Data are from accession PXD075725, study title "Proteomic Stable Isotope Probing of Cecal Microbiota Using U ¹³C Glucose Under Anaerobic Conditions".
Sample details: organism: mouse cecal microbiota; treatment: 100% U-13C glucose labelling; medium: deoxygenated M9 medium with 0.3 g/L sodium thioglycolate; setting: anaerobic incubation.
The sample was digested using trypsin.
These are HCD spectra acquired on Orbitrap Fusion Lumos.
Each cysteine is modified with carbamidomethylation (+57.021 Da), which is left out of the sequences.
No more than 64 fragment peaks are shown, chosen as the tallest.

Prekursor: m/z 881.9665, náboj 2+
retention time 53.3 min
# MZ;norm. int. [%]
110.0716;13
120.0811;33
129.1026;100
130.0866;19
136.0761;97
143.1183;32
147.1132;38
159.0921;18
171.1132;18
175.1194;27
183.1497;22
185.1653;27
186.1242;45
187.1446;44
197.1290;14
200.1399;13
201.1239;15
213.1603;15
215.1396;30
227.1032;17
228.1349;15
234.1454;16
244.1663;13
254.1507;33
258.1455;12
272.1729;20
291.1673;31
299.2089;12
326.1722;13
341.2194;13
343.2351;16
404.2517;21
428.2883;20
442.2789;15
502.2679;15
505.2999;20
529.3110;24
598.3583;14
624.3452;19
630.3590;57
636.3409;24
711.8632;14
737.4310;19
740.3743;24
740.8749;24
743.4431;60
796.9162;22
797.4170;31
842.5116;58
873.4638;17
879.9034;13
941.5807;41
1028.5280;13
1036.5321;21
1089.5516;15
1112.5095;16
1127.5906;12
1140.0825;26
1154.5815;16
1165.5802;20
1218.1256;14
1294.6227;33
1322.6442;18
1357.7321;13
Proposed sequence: GILGKEESDVVMTLGSK
Match confidence: almost certain
Order not shown by the fragments: G1-I2, S8-V10
Fragment matches: y1 (147.1132), y2 (234.1454), y3 (291.1673), y4 (404.2517), y5 (505.2999), y6 (636.3409), y10 (1036.5321), y11 (1165.5802), y12 (1294.6227), y13++ (711.8632), y14++ (740.3743), y15++ (796.9162), b2 (171.1132), b4 (341.2194), b6 (598.3583), b10 (1028.5280), b11 (1127.5906), y1-H2O (129.1026), y1-NH3 (130.0866), a2 (143.1183), precursor-NH3++ (873.4638), LGS internal (258.1455), LGK internal (299.2089), y14++ 13C (740.8749), y15++ 13C (797.4170)